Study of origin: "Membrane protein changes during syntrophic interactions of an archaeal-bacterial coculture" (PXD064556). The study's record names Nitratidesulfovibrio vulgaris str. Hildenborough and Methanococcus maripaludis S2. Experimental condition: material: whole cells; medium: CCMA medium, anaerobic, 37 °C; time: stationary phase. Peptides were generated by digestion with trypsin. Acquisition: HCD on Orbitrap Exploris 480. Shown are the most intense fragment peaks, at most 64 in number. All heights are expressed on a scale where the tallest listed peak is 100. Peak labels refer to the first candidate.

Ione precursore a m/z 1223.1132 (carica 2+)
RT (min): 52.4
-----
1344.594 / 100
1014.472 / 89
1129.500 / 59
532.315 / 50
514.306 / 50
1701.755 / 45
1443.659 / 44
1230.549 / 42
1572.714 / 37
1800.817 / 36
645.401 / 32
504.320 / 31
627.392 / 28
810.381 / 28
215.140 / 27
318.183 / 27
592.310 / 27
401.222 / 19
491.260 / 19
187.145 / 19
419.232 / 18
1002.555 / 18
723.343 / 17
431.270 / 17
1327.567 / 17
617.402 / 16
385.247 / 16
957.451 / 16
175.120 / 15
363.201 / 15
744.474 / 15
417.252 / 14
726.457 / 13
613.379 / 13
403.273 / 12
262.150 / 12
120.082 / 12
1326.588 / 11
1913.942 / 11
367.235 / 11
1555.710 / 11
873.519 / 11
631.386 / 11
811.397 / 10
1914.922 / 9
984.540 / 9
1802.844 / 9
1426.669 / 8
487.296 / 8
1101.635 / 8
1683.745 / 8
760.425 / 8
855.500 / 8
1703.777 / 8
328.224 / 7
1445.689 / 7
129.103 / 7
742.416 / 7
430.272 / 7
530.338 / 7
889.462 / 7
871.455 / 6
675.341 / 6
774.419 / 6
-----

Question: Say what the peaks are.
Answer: y1 +R 175.120 | y2 +S 262.150 | y3 +T 363.201 | y4 +Q 491.260 | y5 +T 592.310 | y6 +M 723.343 | y7 +S 810.381 | y8 +F 957.451 | y9 +G 1014.472 | y10 +N[+0.9840] 1129.500 | y11 +T 1230.549 | y12 +N 1344.594 | y13 +V 1443.659 | y14 +E 1572.714 | y15 +E 1701.755 | y16 +V 1800.817 | b2 +TL 215.140 | b3 +L 328.224 | b4 +G 385.247 | b5 +F 532.315 | b6 +I 645.401 | b7 +V 744.474 | b8 +E 873.519 | b9 +E 1002.555 | b10 +V 1101.635 | y12-H2O 1326.588 | y12-NH3 1327.567 | y15-H2O 1683.745 | b4-H2O 367.235 | b5-H2O 514.306 | b6-H2O 627.392 | b7-H2O 726.457 | b8-H2O 855.500 | b9-H2O 984.540 | a2 187.145 | a5 504.320 | a6 617.402 | internal LGF 318.183 | internal GFIV 417.252 | internal LLGF 431.270 | immonium F 120.082

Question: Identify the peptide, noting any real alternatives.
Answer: TLLGFIVEEVNTN[+0.9840]GFSMTQTSR - secure, 99%

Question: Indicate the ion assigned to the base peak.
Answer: The identity of the m/z 1344.594 peak is y12: the last 12 residues (NTNGFSMTQTSR), charge 1+.